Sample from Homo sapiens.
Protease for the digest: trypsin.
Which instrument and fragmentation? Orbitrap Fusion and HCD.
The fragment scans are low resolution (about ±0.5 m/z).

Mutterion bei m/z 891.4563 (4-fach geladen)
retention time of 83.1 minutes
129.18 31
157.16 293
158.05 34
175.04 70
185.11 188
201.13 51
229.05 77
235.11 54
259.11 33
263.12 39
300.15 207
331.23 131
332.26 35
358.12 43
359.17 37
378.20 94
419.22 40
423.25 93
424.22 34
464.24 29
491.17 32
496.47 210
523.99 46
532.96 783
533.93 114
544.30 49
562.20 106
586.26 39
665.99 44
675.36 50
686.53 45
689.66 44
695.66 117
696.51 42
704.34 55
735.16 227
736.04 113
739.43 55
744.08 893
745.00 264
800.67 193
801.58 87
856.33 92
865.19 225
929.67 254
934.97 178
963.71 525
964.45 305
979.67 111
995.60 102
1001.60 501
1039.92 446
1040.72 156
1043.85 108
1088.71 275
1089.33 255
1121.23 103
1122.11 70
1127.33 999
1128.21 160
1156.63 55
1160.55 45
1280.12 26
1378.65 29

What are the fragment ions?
[(175.04, "y1"), (331.23, "y2"), (464.24, "y8^2"), (532.96, "y9^2"), (695.66, "y12^2"), (744.08, "y13^2"), (800.67, "y14^2"), (865.19, "y15^2"), (929.67, "y16^2"), (1043.85, "y18^2"), (963.71, "y25^3"), (1001.60, "y26^3"), (1088.71, "y28^3"), (185.11, "b2"), (300.15, "b3"), (562.20, "b5"), (675.36, "b6"), (1378.65, "b12"), (544.30, "b5-H2O"), (419.22, "a4"), (964.45, "a9"), (157.16, "a2 or y1-H2O"), (1039.92, "y27^3 or b28^3"), (1127.33, "y29^3 or b20-H2O^2")]

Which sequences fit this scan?
ALDFDISETRTEVEVEELPPIDHGIPITDRR
Chance of being right: 99%
Alternatives: n/a